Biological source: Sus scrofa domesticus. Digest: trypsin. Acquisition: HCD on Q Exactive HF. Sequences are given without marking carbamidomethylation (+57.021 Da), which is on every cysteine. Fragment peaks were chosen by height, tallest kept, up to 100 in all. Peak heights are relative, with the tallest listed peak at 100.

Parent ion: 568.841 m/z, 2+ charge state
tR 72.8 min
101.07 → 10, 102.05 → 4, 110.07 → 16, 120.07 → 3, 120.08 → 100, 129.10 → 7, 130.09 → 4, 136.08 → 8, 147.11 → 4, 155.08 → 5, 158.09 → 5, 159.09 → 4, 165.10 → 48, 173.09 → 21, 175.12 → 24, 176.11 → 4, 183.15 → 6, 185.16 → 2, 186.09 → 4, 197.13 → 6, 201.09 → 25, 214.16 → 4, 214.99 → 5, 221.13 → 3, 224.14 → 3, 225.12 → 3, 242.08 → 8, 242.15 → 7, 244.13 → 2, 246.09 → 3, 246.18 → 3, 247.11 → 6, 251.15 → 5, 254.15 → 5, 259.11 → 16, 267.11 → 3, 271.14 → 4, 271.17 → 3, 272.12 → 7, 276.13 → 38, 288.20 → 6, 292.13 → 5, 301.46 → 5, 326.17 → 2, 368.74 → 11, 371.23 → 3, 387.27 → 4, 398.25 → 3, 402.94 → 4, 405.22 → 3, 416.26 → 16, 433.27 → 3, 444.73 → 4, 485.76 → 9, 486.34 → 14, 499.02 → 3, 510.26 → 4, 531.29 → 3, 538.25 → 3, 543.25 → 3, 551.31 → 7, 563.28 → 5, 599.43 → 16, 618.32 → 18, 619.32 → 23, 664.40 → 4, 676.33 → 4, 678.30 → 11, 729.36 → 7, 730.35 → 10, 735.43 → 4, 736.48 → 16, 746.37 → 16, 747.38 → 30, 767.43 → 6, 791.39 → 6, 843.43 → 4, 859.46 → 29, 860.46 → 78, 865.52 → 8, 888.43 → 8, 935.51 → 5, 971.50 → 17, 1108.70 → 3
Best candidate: ASLEHIVVIR
Chance of being right: 0.99
Modified residues: none
Elemental formula: C51H89N15O14
Calculated mass: 1135.6713 Da
Intensity explained: 16%
Assigned peaks: y1 (175.12); y5 (599.43); y6 (736.48); immonium H (110.07); y4 (486.34); y6++ (368.74); y7 (865.52); y2 (288.20); b3-H2O (254.15); y1-NH3 (158.09); y3 (387.27); immonium E (102.05); a5 (510.26); b5 (538.25); y2-NH3 (271.17); y7++ (433.27); b6++ (326.17)
Looks chimeric with: FQLQSDQLR (2+, m/z 567.80): b2 (276.13); y3 (416.26); y5 (618.32); y6 (746.37); y7 (859.46)